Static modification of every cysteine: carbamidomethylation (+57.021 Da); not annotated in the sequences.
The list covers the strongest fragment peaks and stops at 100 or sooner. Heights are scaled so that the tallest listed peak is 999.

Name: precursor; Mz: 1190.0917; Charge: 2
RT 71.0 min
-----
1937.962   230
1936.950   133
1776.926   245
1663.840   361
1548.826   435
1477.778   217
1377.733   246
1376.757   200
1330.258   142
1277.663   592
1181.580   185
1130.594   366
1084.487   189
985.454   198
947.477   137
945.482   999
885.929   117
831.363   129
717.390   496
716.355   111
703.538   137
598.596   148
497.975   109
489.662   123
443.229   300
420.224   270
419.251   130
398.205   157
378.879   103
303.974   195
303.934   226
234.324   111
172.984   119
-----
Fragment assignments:
y3	420.224
b5	443.229
y6	717.390
b8	831.363
y8	945.482
y10	1130.594
parent-NH3²⁺	1181.580
y11	1277.663
y13	1477.778
y14	1548.826
y15	1663.840
y16	1776.926
y17	1936.950
y17 M+1	1937.962
Best candidate: AGTNVCLDATVFGKPMPTVSWK - secure
Modified residues: only the fixed ones
Elemental formula: C106H167N27O31S2
Calculated mass: 2378.1763 Da
Precursor error: -3.1 ppm
Share of listed intensity explained: 63%
Backbone bonds with an ion: 10 of 21
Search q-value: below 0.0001
Observed mass: 2378.169 Da
Residues the ladder does not order: A1-V5, T10-V11, G13-K14, P15-M16, P17-V19, S20-K22

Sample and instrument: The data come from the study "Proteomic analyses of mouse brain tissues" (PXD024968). The origin of the sample is Mus musculus. Digestion protease: trypsin. Tandem mass spectra were obtained on Q Exactive HF by means of HCD fragmentation.